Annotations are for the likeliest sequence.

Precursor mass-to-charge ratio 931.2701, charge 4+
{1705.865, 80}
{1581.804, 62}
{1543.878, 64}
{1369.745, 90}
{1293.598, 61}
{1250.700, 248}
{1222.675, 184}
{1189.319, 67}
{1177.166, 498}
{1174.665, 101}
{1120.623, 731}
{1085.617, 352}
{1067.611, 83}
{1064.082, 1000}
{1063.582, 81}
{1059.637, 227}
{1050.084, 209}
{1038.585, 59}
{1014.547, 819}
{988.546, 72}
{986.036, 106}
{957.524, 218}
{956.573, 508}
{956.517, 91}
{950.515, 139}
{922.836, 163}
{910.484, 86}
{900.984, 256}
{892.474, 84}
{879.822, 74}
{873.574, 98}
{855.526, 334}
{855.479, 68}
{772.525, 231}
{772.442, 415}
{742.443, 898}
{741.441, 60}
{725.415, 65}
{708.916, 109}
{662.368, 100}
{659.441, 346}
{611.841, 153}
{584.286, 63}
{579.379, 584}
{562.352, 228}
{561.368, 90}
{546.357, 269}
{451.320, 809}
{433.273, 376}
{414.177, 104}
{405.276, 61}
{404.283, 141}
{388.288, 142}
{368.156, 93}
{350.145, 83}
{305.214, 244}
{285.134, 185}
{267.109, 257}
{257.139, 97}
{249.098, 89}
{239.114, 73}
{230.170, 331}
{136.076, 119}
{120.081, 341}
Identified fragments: 451.320 -> y1+ +K[TMTpro] | 579.379 -> y2+ +Q | 742.443 -> y3+ +Y | 855.526 -> y4+ +L | 956.573 -> y5+ +T | 1085.617 -> y6+ +E | 1222.675 -> y7+ +H | 611.841 -> y7++ | 1369.745 -> y8+ +F | 433.273 -> b1+ +[TMTpro]-Q | 546.357 -> b2+ +L | 659.441 -> b3+ +L | 772.525 -> b4+ +L | 873.574 -> b5+ +T | 1059.637 -> b7+ +AD | 1174.665 -> b8+ +D | 1543.878 -> b11+ +RVN | 772.442 -> b11++ | 900.984 -> b13++ +PC[Carbamidomethyl] | 957.524 -> b14++ +I | 986.036 -> b15++ +G | 1014.547 -> b16++ +G | 1064.082 -> b17++ +V | 1120.623 -> b18++ +I | 1177.166 -> b19++ +L | 1250.700 -> b20++ +F | 879.822 -> b21+++ +H | 922.836 -> b22+++ +E | 956.517 -> b23+++ +T | 561.368 -> y2-H2O+ | 562.352 -> y2-NH3+ | 725.415 -> y3-NH3+ | 1067.611 -> y6-H2O+ | 892.474 -> b13-NH3++ | 405.276 -> a1+ | 239.114 -> internal HE-CO | 249.098 -> internal HE-H2O | 257.139 -> internal FH-CO | 267.109 -> internal HE | 285.134 -> internal FH | 350.145 -> internal HET-H2O | 368.156 -> internal HET | 414.177 -> internal FHE | 584.286 -> internal PC[Carbamidomethyl]IGGV | 120.081 -> imm(F) | 136.076 -> imm(Y) | 305.214 -> tag ion
Peptide call: [TMTpro]-QLLLTADDRVNPC[Carbamidomethyl]IGGVILFHETLYQK[TMTpro]
Certainty: high, 99%
Modifications: a TMTpro tag on the N-terminus, carbamidomethylation on C13 and a TMTpro tag on K27
Formula: C156[13C]14H275N39[15N]4O47S
Theoretical neutral mass: 3721.0522 Da
Matched intensity: 87%
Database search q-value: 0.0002
Residues whose order the peaks leave open: A6-D7, R9-N11, P12-C13

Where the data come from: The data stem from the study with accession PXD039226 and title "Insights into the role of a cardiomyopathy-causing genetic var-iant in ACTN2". Organism(s): Mus musculus. Conditions of this sample: strain: C57BL/6J; material: embryonic heart ventricle; time: embryonic day 15.5; multiplexed genotypes: wild type and homozygous Actn2 p.Met228Thr (6 each). The protease used was trypsin. Instrument = Q Exactive HF.